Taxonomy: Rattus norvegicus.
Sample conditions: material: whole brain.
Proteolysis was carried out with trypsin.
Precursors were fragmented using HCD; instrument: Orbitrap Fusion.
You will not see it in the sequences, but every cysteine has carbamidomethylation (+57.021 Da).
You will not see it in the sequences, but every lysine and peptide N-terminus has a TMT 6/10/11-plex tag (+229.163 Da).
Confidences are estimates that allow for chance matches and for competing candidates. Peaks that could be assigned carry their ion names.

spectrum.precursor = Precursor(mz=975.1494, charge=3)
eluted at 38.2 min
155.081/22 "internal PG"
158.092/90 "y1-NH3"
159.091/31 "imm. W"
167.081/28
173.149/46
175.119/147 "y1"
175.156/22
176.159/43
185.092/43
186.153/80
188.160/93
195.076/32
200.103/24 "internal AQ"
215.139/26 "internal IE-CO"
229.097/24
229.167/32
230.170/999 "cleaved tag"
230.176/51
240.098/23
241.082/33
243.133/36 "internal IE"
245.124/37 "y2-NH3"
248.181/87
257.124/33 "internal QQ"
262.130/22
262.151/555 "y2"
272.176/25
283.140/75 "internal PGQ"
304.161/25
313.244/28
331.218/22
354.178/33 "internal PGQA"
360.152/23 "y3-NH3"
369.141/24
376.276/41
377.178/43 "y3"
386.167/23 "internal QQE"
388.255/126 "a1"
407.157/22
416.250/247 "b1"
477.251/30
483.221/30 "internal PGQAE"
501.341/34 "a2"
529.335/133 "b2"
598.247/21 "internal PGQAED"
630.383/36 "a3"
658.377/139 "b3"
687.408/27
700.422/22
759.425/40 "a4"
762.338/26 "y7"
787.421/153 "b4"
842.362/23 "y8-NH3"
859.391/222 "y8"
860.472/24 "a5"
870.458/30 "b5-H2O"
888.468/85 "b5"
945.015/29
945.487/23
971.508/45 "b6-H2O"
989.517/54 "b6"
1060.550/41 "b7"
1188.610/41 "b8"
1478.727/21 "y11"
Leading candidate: WIEETTAQQEMMKPGQAEDSR
Conf.: very strong
PTMs: only the fixed ones
Chemical formula: C118[13C]8H201N31[15N]2O42S2
Calculated mass: 2922.4257 Da
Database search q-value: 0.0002
Protein match: Microtubule-actin cross-linking factor 1 (Macf1, D3ZHV2)
Protein's organism: Rattus norvegicus
Neutral mass: 2922.426 Da
Residues whose order the peaks leave open: Q9-E10, M11-K13, G15-E18